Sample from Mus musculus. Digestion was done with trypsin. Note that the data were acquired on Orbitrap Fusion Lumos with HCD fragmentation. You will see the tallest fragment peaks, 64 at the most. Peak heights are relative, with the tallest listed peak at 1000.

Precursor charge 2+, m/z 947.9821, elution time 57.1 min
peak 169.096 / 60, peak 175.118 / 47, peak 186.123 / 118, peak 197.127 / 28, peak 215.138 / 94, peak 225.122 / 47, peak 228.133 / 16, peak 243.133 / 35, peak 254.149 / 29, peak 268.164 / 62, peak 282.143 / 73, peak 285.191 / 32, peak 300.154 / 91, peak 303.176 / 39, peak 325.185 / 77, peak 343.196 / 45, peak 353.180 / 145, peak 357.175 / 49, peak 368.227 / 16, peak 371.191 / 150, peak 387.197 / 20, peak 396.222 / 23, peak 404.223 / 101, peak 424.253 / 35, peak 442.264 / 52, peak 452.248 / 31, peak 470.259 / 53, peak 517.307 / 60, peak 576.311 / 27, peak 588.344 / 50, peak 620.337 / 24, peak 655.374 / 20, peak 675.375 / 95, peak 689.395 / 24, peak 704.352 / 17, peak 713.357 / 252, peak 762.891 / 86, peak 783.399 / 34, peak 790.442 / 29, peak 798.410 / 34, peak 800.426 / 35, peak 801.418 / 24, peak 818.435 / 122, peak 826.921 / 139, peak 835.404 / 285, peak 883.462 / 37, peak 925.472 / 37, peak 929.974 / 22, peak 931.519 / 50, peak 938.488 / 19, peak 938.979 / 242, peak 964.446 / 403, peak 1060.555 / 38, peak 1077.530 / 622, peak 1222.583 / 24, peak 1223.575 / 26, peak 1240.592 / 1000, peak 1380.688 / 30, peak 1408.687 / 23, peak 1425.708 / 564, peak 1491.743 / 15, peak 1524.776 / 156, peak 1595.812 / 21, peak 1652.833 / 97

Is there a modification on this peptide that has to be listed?
Yes, it bears carbamidomethylation on K6 and carbamidomethylation on C10.

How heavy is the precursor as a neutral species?
Taking the proton mass 1.00728 off the m/z and then multiplying by 2 gives 1893.950 Da.

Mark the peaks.
y1 175.12
a2 215.14
b2-H2O 225.12
int. GAV 228.13
b2 243.13
b3-H2O 282.14
int. VK(cam) 285.19
b3 300.15
y2 303.18
a4 343.20
b4-H2O 353.18
b4 371.19
y3-NH3 387.20
y3 404.22
a5 442.26
b5-H2O 452.25
b5 470.26
y4 517.31
y5 588.34
b6 655.37
y6 675.38
y11-H2O++ 704.35
y11++ 713.36
y12++ 762.89
a7 790.44
y13++ 798.41
b7-H2O 800.43
b7-NH3 801.42
b7 818.44
y14++ 826.92
y7 835.40
y15++ 883.46
b8 931.52
parent-H2O++ 938.98
y8 964.45
b9 1060.56
y9 1077.53
y10-H2O 1222.58
y10-NH3 1223.58
y10 1240.59
y11-NH3 1408.69
y11 1425.71
b13 1491.74
y12 1524.78
y13 1595.81
y14 1652.83

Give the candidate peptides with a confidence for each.
1) EIGAVK(cam)YLEC(cam)SALTQR	highly likely

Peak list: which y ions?
y1, y2, y3, y4, y5, y6, y7, y8, y9, y10, y11, y12, y13, y14 and y15.

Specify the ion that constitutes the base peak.
Assignment for m/z 1240.592: y10, i.e. the last 10 residues (YLECSALTQR), charge 1+.

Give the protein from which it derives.
Ras-related C3 botulinum toxin substrate 1 (Rac1, P63001), residues 148 to 163.

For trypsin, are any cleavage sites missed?
None present.